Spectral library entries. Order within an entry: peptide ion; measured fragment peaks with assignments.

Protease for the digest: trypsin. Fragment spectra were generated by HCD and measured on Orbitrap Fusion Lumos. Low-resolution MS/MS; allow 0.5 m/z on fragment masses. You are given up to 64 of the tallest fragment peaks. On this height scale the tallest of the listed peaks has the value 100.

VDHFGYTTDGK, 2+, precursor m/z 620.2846
BEGIN PEAKS
• 147.19 | 9 [y1]
• 156.12 | 7
• 187.18 | 6
• 204.20 | 46 [y2]
• 253.17 | 7
• 257.19 | 7
• 281.13 | 7
• 285.19 | 10
• 301.07 | 11
• 319.21 | 11 [y3]
• 334.23 | 11 [b3-18]
• 352.19 | 42 [b3]
• 353.20 | 9 [b3 iso1]
• 357.21 | 9
• 420.27 | 9 [y4]
• 428.28 | 8
• 443.35 | 7
• 456.19 | 9
• 471.29 | 14 [a4]
• 472.28 | 7
• 474.41 | 9
• 485.08 | 7
• 488.90 | 7
• 489.92 | 8
• 499.29 | 19 [b4]
• 500.26 | 9
• 504.35 | 12 [y5-17 or y9-18^2+]
• 505.92 | 12
• 507.06 | 7
• 513.53 | 93 [y9^2+]
• 521.28 | 16 [y5]
• 522.11 | 7 [y5 iso1]
• 524.02 | 8
• 527.06 | 7
• 534.20 | 8
• 538.39 | 8 [b5-18]
• 544.09 | 8
• 556.26 | 9 [b5]
• 562.07 | 9
• 563.11 | 6
• 570.77 | 19 [y10^2+]
• 571.40 | 14
• 576.08 | 9
• 581.03 | 11
• 584.15 | 14
• 584.98 | 13
• 589.21 | 9
• 589.97 | 17
• 598.60 | 100
• 602.11 | 37
• 603.10 | 34
• 610.62 | 7
• 611.56 | 56 [parent-18^2+]
• 637.99 | 7
• 684.40 | 7 [y6]
• 719.37 | 10 [b6]
• 741.41 | 53 [y7]
• 742.40 | 21 [y7 iso1]
• 822.41 | 8
• 888.46 | 54 [y8]
• 889.46 | 19 [y8 iso1]
• 1025.46 | 8 [y9]
• 1036.53 | 16 [b9]
• 1037.51 | 9 [b9 iso1]
END PEAKS
Reliability: very strong

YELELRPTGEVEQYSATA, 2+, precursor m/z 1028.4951
BEGIN PEAKS
• 167.96 | 15
• 173.09 | 24 [y2-18]
• 191.11 | 46 [y2]
• 204.12 | 19
• 244.15 | 24 [y3-18]
• 260.23 | 19
• 265.16 | 25 [a2]
• 292.10 | 15
• 293.16 | 62 [b2]
• 304.23 | 17
• 331.21 | 31 [y4-18]
• 361.16 | 17
• 535.17 | 23 [b4]
• 562.97 | 16
• 644.44 | 18 [b11^2+]
• 708.70 | 19
• 717.36 | 21
• 741.36 | 22
• 754.58 | 15
• 764.85 | 17
• 773.07 | 48 [b13^2+]
• 776.35 | 15
• 804.49 | 71 [b6]
• 805.41 | 21 [b6 iso1]
• 806.38 | 16
• 824.21 | 15
• 831.65 | 15
• 832.35 | 17
• 845.64 | 19
• 850.98 | 17
• 854.47 | 36 [b14^2+]
• 868.58 | 17 [y8]
• 873.24 | 15
• 882.53 | 16 [y16^2+]
• 889.25 | 17
• 897.59 | 17
• 898.51 | 15
• 944.52 | 15
• 998.01 | 14
• 1002.71 | 16 [b8]
• 1010.74 | 35
• 1011.55 | 15
• 1019.87 | 36 [parent-18^2+]
• 1124.73 | 17
• 1188.69 | 64 [b10]
• 1189.61 | 21 [b10 iso1]
• 1252.68 | 16 [y12]
• 1253.73 | 15 [y12 iso1]
• 1287.74 | 65 [b11]
• 1288.71 | 46 [b11 iso1]
• 1388.82 | 16 [a12]
• 1408.73 | 15 [y13]
• 1416.78 | 100 [b12]
• 1417.73 | 70 [b12 iso1]
• 1467.71 | 27
• 1516.83 | 19 [a13]
• 1544.85 | 71 [b13]
• 1545.88 | 55 [b13 iso1]
• 1679.84 | 21
• 1680.93 | 15
• 1707.93 | 41 [b14]
• 1708.93 | 34 [b14 iso1]
• 1795.05 | 18 [b15]
• 1796.03 | 16 [b15 iso1]
END PEAKS
Reliability: very strong

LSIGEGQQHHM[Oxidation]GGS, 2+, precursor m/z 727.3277
BEGIN PEAKS
• 173.08 | 26 [a2]
• 201.10 | 26 [b2]
• 216.14 | 18
• 244.05 | 11
• 296.27 | 21 [b3-18]
• 369.24 | 13
• 371.20 | 14 [b4]
• 384.63 | 10
• 445.61 | 14
• 454.25 | 10
• 455.24 | 10
• 468.17 | 10
• 504.21 | 19 [y5]
• 518.26 | 14
• 527.26 | 11
• 529.39 | 27 [a6]
• 530.26 | 10
• 533.40 | 13
• 539.01 | 27
• 544.28 | 16
• 549.17 | 17
• 555.07 | 17
• 556.27 | 16
• 562.14 | 14
• 570.66 | 27
• 571.40 | 17
• 574.09 | 13
• 577.16 | 23
• 591.06 | 24
• 591.85 | 15
• 595.22 | 32
• 596.06 | 19
• 613.12 | 15
• 618.03 | 21
• 619.07 | 14
• 623.04 | 11
• 627.46 | 66 [y12^2+]
• 630.91 | 11
• 638.97 | 29
• 641.29 | 19 [y6]
• 649.00 | 11
• 667.06 | 28
• 670.91 | 18 [y13^2+]
• 676.00 | 14
• 685.66 | 11
• 686.89 | 21
• 692.09 | 14
• 695.54 | 100
• 709.07 | 34
• 709.97 | 33
• 718.56 | 40 [parent-18^2+]
• 745.88 | 12
• 890.53 | 10
• 897.42 | 11 [y8]
• 950.53 | 19 [b9]
• 954.41 | 43 [y9]
• 955.41 | 14 [y9 iso1]
• 1076.51 | 29
• 1077.56 | 14
• 1083.45 | 12 [y10]
• 1087.54 | 17 [b10]
• 1140.44 | 62 [y11]
• 1141.48 | 26 [y11 iso1]
• 1253.49 | 10 [y12]
END PEAKS
Reliability: very strong

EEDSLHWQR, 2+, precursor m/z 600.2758
BEGIN PEAKS
• 175.17 | 27 [y1]
• 213.12 | 8
• 231.13 | 22 [a2]
• 241.11 | 18 [b2-18]
• 259.09 | 15 [b2]
• 303.25 | 31 [y2]
• 313.79 | 26 [y4^2+]
• 356.19 | 10 [b3-18]
• 370.44 | 9 [y5^2+]
• 413.90 | 21 [y6^2+]
• 414.89 | 10
• 425.20 | 14
• 443.14 | 19 [b4-18]
• 454.19 | 6
• 461.06 | 10 [b4]
• 462.96 | 6
• 464.07 | 9
• 465.04 | 7
• 471.47 | 33 [y7^2+]
• 472.29 | 6
• 482.98 | 7
• 485.95 | 6
• 486.94 | 8
• 489.32 | 81 [y3]
• 490.36 | 19 [y3 iso1]
• 504.06 | 8
• 505.05 | 6
• 507.06 | 9
• 520.95 | 8
• 527.07 | 9
• 528.32 | 7
• 529.32 | 8
• 536.00 | 20 [y8^2+]
• 538.25 | 7
• 540.94 | 7
• 546.28 | 8 [a5]
• 555.37 | 7
• 556.27 | 9 [b5-18]
• 557.13 | 7
• 564.12 | 7
• 565.00 | 8
• 567.96 | 8
• 568.87 | 8
• 572.28 | 7
• 573.43 | 11
• 582.10 | 27
• 582.94 | 39
• 591.32 | 100 [parent-18^2+]
• 591.93 | 74
• 617.90 | 6
• 618.94 | 9
• 626.35 | 76 [y4]
• 627.33 | 24 [y4 iso1]
• 665.29 | 8
• 683.38 | 7 [a6]
• 693.40 | 13 [b6-18]
• 711.35 | 13 [b6]
• 739.43 | 16 [y5]
• 740.43 | 6 [y5 iso1]
• 826.51 | 18 [y6]
• 827.48 | 6 [y6 iso1]
• 897.43 | 8 [b7]
• 941.54 | 35 [y7]
• 942.47 | 15 [y7 iso1]
END PEAKS
Reliability: very strong